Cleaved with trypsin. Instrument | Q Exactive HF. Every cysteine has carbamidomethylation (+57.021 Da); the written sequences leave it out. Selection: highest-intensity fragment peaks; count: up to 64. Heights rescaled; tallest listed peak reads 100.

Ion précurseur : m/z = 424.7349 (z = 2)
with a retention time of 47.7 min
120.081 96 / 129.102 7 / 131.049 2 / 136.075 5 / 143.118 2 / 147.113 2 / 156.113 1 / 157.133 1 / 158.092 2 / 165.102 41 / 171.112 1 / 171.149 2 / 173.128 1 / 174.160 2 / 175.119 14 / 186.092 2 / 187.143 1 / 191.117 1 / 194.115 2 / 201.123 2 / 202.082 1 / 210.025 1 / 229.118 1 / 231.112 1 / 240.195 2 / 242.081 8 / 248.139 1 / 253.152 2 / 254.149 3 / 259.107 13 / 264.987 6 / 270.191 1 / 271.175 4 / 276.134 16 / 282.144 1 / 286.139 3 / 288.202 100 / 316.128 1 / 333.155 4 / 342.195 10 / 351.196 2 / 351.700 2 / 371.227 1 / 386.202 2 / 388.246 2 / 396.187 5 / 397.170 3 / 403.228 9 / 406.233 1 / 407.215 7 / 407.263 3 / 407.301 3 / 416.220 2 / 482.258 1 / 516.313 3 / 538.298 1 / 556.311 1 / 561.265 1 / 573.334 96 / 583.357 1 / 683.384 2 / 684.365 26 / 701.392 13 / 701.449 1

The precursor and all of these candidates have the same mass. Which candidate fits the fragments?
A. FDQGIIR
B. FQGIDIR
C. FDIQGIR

B.

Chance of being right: 99%
Peak identities: imm F = 120.08, int. GI-CO = 143.12, y1-NH3+ = 158.09, int. GI = 171.11, y1+ = 175.12, int. ID-CO = 201.12, int. ID = 229.12, a2+ = 248.14, b2-NH3+ = 259.11, y2-H2O+ = 270.19, y2-NH3+ = 271.18, b2+ = 276.13, int. GID = 286.14, y2+ = 288.20, b3-NH3+ = 316.13, b3+ = 333.16, y6-H2O++ = 342.20, y6++ = 351.20, y3-NH3+ = 386.20, y3+ = 403.23, p-NH3++ = 416.22, y4+ = 516.31, y5-NH3+ = 556.31, b5+ = 561.27, y5+ = 573.33, y6-H2O+ = 683.38, y6-NH3+ = 684.37, y6+ = 701.39